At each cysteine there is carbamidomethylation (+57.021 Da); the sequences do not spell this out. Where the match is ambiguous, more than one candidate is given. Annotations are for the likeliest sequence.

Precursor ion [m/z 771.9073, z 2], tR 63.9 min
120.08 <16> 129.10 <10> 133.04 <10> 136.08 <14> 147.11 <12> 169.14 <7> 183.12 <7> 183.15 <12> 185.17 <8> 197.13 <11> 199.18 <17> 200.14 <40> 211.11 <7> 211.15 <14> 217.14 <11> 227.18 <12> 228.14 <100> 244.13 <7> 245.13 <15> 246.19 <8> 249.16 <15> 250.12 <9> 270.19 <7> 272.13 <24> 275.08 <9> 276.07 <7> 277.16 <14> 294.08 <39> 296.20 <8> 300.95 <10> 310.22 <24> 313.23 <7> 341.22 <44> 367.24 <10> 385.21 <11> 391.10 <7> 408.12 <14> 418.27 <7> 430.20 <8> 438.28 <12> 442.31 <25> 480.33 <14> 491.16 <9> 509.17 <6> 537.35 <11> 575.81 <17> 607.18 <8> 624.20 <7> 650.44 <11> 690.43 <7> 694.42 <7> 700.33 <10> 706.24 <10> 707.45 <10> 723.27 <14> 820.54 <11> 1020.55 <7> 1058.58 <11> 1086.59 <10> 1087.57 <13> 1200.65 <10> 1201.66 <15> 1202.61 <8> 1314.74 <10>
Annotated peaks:
294.08 → y_2 +CD
408.12 → y_3 +N
509.17 → y_4 +T
624.20 → y_5 +D
723.27 → y_6 +V
228.14 → b_2 +LN
341.22 → b_3 +I
438.28 → b_4 +P
650.44 → b_6 +IV
707.45 → b_7 +G
820.54 → b_8 +I
276.07 → y_2-H2O
391.10 → y_3-NH3
491.16 → y_4-H2O
607.18 → y_5-NH3
706.24 → y_6-NH3
211.11 → b_2-NH3
690.43 → b_7-NH3
200.14 → a_2
313.23 → a_3
183.15 → internal IP-CO
211.15 → internal IP
270.19 → internal IVG
275.08 → internal NC
310.22 → internal PIV
367.24 → internal PIVG
385.21 → internal GIVD
430.20 → internal VDTN
480.33 → internal PIVGI
133.04 → C(cam) immonium
Proposed sequence: LNIPIVGIVDTNCD
Conf.: 0.99
Competing matches: n/a
Modified residues: only the fixed ones; Formula: C66H111N17O23S; Monoisotopic mass: 1541.7759 Da; Precursor error: +15.6 ppm; Explained intensity: 55%; Bond coverage: 10 of 13; Precursor neutral mass: 1541.800 Da; Stretches of unproven order: L1-N2, I5-V6, C13-D14

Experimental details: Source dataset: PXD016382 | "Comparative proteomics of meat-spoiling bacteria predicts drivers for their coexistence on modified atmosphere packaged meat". Cleaved with trypsin. Precursors were fragmented using HCD; instrument: Q Exactive HF-X.